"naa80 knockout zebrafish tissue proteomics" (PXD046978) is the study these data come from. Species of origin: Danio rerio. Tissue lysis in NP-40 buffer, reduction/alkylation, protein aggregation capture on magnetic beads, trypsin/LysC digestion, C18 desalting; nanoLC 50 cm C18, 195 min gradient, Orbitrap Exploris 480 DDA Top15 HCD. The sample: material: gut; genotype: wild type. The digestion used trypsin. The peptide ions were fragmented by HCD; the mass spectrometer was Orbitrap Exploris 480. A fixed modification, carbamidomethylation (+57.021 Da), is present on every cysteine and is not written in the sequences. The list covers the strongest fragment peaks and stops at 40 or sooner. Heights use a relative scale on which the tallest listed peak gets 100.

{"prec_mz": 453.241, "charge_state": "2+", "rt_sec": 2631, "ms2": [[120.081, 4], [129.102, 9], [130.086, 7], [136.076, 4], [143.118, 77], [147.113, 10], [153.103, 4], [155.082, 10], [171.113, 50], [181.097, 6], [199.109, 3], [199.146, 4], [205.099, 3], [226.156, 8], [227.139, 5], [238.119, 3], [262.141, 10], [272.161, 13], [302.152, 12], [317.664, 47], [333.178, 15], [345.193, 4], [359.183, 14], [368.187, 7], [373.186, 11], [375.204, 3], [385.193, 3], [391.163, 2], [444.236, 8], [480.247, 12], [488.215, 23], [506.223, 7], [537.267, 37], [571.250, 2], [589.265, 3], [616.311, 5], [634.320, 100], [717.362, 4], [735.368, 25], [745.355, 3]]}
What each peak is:
| m/z | ion |
|---|---|
| 120.081 | immonium F |
| 129.102 | y(1)-H2O |
| 130.086 | y(1)-NH3 |
| 143.118 | a(2) |
| 147.113 | y(1) |
| 153.103 | b(2)-H2O |
| 155.082 | internal PG |
| 171.113 | b(2) |
| 181.097 | internal TP-H2O |
| 199.109 | internal TP |
| 205.099 | internal GF |
| 262.141 | y(2) |
| 272.161 | b(3) |
| 302.152 | internal PGF |
| 317.664 | y(6)++ |
| 333.178 | y(3) |
| 359.183 | y(7)-H2O++ |
| 368.187 | y(7)++ |
| 373.186 | internal PGFA |
| 391.163 | internal GFAD |
| 444.236 | prec-H2O++ |
| 480.247 | y(4) |
| 488.215 | internal PGFAD |
| 537.267 | y(5) |
| 616.311 | y(6)-H2O |
| 634.320 | y(6) |
| 717.362 | y(7)-H2O |
| 735.368 | y(7) |
Candidate: GLTPGFADK
ID confidence: 99%
Formula: C41H64N10O13
Matched intensity: 91%
Bond coverage: 7 of 8
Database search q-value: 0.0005
Source protein: glutamate dehydrogenase [NAD(P)(+)] (glud1b, Q6P3L9)
Position in protein: 278-286
Cleavage: one end was not made by the enzyme